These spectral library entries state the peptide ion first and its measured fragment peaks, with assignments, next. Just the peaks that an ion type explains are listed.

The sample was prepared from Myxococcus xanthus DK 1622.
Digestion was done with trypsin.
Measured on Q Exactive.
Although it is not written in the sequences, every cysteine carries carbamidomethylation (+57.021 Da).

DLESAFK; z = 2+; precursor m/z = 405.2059
201.123|100% a2;
86.097|81% imm(L/I);
120.081|44% imm(F);
129.102|23% y1-H2O;
581.292|21% y5;
147.113|20% y1;
84.081|19% imm(K-NH3);
452.251|16% y4;
294.182|12% y2;
229.118|9% b2;
88.040|8% a1;
563.278|8% y5-H2O;
102.056|8% imm(E);
130.086|7% y1-NH3;
84.045|7% imm(E-H2O);
288.119|6% internal ESA;
270.108|5% internal ESA-H2O;
365.218|4% y3;
131.082|2% internal SA-CO;
276.170|2% y2-H2O;
159.076|2% internal SA;
60.046|1% imm(S)
How sure: 0.99

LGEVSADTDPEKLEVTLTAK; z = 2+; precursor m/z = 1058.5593
1228.714|100% y11;
300.155|93% b3;
319.198|44% y3;
1717.892|36% y16;
888.397|30% b9;
859.447|29% y16^2+;
1559.819|27% y14;
533.331|27% y5;
1049.548|26% p-H2O^2+;
171.113|26% b2;
1444.791|26% y13;
399.224|25% b4;
218.150|24% y2;
371.229|23% a4;
147.113|22% y1;
286.140|20% internal GEV;
1630.850|20% y15;
1343.742|19% y12;
432.282|18% y4;
1484.718|18% b14;
672.323|16% b7;
908.973|16% y17^2+;
696.393|13% internal PEKLEV;
761.441|12% y7;
874.526|11% y8;
632.400|11% y6;
557.294|11% b6;
614.859|11% y11^2+;
486.256|10% b5;
1583.796|10% b15;
201.124|10% y2-NH3;
229.118|10% internal EV;
1699.874|10% y16-H2O;
187.071|10% internal GE;
373.171|10% internal GEVS;
387.186|9% internal EVSA;
240.135|9% internal EK-H2O;
815.928|9% y15^2+;
780.414|9% y14^2+;
272.161|8% a3;
1797.907|8% b17;
258.144|8% internal EK;
355.199|7% internal PEK;
215.141|7% internal TL;
870.391|7% b9-H2O;
722.902|5% y13^2+;
539.285|5% b6-H2O;
973.498|4% y18^2+;
1798.936|4% y17-H2O;
1002.631|4% y9;
1002.005|4% y19^2+;
187.108|4% internal VS;
197.128|4% internal TL-H2O;
842.919|4% b16^2+;
1541.792|3% y14-H2O;
773.371|3% b8;
187.145|3% internal TL-CO
How sure: 0.99